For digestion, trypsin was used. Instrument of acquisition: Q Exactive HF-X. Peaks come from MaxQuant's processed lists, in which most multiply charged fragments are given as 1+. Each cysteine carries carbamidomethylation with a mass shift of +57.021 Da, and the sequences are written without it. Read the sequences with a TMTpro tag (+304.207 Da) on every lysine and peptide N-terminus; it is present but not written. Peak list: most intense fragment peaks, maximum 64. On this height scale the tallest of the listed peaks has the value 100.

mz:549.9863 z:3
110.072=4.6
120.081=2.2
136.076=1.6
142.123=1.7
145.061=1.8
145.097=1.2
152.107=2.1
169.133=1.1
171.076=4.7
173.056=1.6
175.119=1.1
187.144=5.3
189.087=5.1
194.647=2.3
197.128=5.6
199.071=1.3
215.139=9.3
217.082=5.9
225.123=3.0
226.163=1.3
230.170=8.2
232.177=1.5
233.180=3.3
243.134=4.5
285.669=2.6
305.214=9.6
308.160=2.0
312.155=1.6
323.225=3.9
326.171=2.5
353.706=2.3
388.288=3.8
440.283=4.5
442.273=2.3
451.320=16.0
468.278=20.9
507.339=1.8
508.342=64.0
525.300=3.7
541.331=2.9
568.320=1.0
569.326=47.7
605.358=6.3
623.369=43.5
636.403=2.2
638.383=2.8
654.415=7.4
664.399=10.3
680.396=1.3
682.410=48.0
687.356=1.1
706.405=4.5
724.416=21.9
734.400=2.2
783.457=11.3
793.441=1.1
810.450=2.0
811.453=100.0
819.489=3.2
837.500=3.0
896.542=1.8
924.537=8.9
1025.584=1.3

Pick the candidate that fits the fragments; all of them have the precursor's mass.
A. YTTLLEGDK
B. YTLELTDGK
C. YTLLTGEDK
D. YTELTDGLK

B
b and y ions that find a matching peak: 8 for A, 12 for B, 6 for C and 6 for D.

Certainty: 0.99
Assignments:
- b4, 811.453
- y2, 508.342
- b3, 682.410
- b2, 569.326
- y3, 623.369
- y4, 724.416
- b1, 468.278
- y1, 451.320
- a4, 783.457
- b3-H2O, 664.399
- whole tag, 305.214
- int. TL, 215.139
- b5, 924.537
- a3, 654.415
- y3-H2O, 605.358
- int. TD, 217.082
- int. TL-H2O, 197.128
- int. TL-CO, 187.144
- int. TD-CO, 189.087
- a1, 440.283
- int. LE, 243.134
- y4-H2O, 706.405
- y5-H2O, 819.489
- int. LE-H2O, 225.123
- y5, 837.500
- a2, 541.331
- y4-H2O²⁺, 353.706
- a5, 896.542
- int. DG-CO, 145.061
- int. DG, 173.056
- immonium Y, 136.076
- b6, 1025.584
- int. TD-H2O, 199.071
- y1²⁺, 226.163
- b4-H2O, 793.441